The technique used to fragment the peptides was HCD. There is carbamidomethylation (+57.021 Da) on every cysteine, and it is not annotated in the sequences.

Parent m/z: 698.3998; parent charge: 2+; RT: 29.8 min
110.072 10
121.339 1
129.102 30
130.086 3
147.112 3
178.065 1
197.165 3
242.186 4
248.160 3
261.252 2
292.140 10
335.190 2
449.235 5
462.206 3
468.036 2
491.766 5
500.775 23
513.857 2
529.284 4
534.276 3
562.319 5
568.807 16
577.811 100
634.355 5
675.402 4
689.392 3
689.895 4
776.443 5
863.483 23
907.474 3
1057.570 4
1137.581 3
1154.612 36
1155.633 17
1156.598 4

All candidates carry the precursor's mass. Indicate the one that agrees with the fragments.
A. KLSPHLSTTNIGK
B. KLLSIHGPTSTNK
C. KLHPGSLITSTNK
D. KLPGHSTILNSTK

The answer is KLPGHSTILNSTK, option D.

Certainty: confident, 99%
What each peak is:
H immonium 110.07
y1-H2O 129.10
y1-NH3 130.09
y1 147.11
b2 242.19
y2 248.16
int PGH 292.14
y3 335.19
y4 449.24
y9-H2O^2 491.77
y9^2 500.78
y10^2 529.28
y5 562.32
y11-H2O^2 568.81
y11^2 577.81
y12^2 634.36
y6 675.40
precursor-H2O^2 689.39
precursor-NH3^2 689.90
y7 776.44
y8 863.48
y10 1057.57
y11-NH3 1137.58
y11 1154.61